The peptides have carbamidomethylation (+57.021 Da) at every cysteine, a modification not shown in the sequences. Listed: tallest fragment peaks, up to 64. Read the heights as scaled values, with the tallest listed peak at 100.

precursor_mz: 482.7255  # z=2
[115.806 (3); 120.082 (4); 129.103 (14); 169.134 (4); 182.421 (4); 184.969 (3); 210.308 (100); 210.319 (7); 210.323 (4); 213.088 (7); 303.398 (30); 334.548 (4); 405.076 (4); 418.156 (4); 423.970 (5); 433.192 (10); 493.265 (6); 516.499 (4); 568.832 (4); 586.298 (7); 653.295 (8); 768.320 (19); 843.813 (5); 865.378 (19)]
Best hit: VPDCTGTSK, high, 99%
PTMs: only the fixed ones
Elemental formula: C38H65N11O16S
Mass error: +3.4 ppm
Measured neutral mass: 963.436 Da
Stretches of unproven order: T5-K9
Marked peaks:
[115.806 (3) unassigned; 120.082 (4) unassigned; 129.103 (14) y1-H2O; 169.134 (4) a2; 182.421 (4) unassigned; 184.969 (3) unassigned; 210.308 (100) unassigned; 210.319 (7) unassigned; 210.323 (4) unassigned; 213.088 (7) unassigned; 303.398 (30) unassigned; 334.548 (4) unassigned; 405.076 (4) unassigned; 418.156 (4) unassigned; 423.970 (5) unassigned; 433.192 (10) y8^2; 493.265 (6) y5; 516.499 (4) unassigned; 568.832 (4) unassigned; 586.298 (7) unassigned; 653.295 (8) y6; 768.320 (19) y7; 843.813 (5) unassigned; 865.378 (19) y8]

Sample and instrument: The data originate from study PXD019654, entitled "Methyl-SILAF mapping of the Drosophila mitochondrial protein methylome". The sample was sourced from Drosophila melanogaster. The digestion used trypsin. Fragmentation used: HCD.